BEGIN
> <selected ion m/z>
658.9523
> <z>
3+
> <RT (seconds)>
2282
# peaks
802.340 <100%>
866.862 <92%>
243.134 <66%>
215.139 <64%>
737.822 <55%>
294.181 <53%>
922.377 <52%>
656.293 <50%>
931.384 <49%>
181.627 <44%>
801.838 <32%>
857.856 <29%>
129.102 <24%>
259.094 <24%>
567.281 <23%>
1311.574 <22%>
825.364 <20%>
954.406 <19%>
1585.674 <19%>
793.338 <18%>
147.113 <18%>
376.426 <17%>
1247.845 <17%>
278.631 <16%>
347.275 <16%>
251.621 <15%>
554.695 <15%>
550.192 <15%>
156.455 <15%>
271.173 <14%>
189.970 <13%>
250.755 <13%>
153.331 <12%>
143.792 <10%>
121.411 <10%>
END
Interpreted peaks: y1 +K (147.113), y2 +F (294.181), y5 +GSE (567.281), y7 +EE (825.364), y8 +E (954.406), y12 (1311.574), y12^2 (656.293), y13^2 +Y (737.822), y14^2 +E (802.340), y15^2 +E (866.862), y16^2 +E (931.384), b2 +IE (243.134), y1-18 (129.102), y14-18 (1585.674), y14-18^2 (793.338), y15-18^2 (857.856), y16-18^2 (922.377), a2 (215.139), internal EE (259.094)
Peptide call: IEEEYGGDKEEEGSEFK
Probability: 0.99
PTMs: none
Chemical formula: C84H123N19O36
Matched intensity: 74%
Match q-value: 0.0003
Measured neutral mass: 1973.835 Da
Order not fixed by the main ion series: G6-K9, G13-E15

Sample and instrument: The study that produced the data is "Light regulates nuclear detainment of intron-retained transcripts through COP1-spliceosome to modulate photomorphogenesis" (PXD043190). The sample under study is from Arabidopsis thaliana. Recorded for this sample: genotype: DCS3 overexpression (HA tag); treatment: immunoprecipitation bait DCS3 (HA tag). Digestion was done with trypsin. Spectra were recorded on Orbitrap Fusion using HCD fragmentation.